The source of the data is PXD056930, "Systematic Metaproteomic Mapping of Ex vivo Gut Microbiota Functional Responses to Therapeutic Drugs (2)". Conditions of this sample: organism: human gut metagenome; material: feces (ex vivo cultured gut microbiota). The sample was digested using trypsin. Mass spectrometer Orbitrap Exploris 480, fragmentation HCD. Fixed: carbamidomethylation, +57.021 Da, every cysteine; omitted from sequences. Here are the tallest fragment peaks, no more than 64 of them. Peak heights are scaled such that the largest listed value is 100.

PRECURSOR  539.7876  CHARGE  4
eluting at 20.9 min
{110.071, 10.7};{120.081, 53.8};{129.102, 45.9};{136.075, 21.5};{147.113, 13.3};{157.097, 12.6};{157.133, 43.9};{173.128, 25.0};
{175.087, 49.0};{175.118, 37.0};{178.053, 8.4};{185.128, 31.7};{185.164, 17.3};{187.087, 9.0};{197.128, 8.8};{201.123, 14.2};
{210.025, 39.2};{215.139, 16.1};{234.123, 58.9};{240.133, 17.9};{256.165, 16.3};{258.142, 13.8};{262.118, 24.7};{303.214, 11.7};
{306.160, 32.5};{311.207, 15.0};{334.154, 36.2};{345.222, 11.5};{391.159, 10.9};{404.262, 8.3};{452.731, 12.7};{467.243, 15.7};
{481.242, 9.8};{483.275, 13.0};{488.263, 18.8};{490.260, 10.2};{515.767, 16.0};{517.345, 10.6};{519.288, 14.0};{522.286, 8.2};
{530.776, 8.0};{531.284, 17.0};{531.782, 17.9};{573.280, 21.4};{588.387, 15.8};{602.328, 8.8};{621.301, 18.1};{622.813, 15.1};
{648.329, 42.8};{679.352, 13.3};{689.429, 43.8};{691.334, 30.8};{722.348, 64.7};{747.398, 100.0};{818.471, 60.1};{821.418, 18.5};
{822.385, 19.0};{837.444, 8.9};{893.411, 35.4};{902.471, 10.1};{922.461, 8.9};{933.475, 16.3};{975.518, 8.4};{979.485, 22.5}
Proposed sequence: VQKENTVIVDGAGDKDAIAGR
Chance of being right: 90%
Also possible: nothing close
Molecular formula: C90H154N28O33
Matched intensity: 8%
Bonds covered: 7 of 20
Residues whose order the peaks leave open: V1-V7, G11-A12, G13-K15, D16-G20
Assigned peaks:
175.118 y1
573.280 y12++
515.767 y11++
622.813 y13++
679.352 y14++
902.471 y9
602.328 y6